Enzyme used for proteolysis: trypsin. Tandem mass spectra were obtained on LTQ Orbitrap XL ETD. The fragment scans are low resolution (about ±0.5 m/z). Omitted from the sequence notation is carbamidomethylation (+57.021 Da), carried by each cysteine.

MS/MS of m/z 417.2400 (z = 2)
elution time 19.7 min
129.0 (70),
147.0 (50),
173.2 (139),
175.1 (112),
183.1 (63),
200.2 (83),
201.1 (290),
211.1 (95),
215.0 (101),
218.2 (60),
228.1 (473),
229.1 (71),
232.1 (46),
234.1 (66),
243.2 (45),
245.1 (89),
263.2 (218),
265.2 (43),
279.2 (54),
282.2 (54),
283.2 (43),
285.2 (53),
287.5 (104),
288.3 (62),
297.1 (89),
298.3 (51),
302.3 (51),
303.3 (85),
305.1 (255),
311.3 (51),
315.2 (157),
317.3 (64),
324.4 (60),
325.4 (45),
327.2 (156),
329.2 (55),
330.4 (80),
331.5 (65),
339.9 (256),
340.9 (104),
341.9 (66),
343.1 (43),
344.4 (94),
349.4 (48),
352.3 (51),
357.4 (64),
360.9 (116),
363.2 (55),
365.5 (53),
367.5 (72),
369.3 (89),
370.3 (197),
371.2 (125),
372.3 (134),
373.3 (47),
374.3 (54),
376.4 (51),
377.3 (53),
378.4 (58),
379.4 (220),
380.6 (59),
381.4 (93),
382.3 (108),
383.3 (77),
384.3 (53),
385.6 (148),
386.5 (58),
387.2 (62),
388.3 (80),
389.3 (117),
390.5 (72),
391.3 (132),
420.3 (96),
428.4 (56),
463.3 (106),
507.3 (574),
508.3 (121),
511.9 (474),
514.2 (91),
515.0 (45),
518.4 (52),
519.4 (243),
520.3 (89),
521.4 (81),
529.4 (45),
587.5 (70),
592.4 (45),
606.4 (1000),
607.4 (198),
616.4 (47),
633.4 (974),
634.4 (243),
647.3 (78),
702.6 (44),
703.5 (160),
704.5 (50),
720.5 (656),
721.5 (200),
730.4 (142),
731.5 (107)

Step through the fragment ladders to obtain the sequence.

The precursor m/z of 417.2400 at charge 2+ translates to a neutral mass of 832.465 Da.

y series, C-terminal residue first, counted from water plus a proton (19.018):
y1 147.0: +128.0 = K/Q
y2 218.2: +71.2 = A
y3 305.1: +86.9 = S
y5 519.4: +214.3 = a gap that fits D + V, or L/I + T (order open)
y6 633.4: +114.0 = N
y7 720.5: +87.1 = S
From the last y ion to the intact peptide (MH+): 113.0 = L/I

In the b series, reading runs from the N-terminus and begins at a proton (1.007):
b2 201.1: +200.1 = a gap that fits A + E, or L/I + S, or T + V (order open)
b3 315.2: +114.1 = N
b4 428.4: +113.2 = L/I
b5 529.4: +101.0 = T
From the last b ion to the whole peptide (MH+ - H2O): 286.1 = a gap, left open

Matched peptide: LSNITSAK. Calculated mass: 832.465 Da. Caveat: nothing in these steps tells L from I or K from Q.

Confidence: confident, 98%
What each peak is:
633.4: y6
720.5: y7
201.1: b2
305.1: y3
634.4: y6 iso1
519.4: y5
721.5: y7 iso1
315.2: b3
173.2: a2
360.9: y7^2+
520.3: y5 iso1
297.1: b3-H2O
200.2: y2-H2O
183.1: b2-H2O
218.2: y2
428.4: b4
147.0: y1
529.4: b5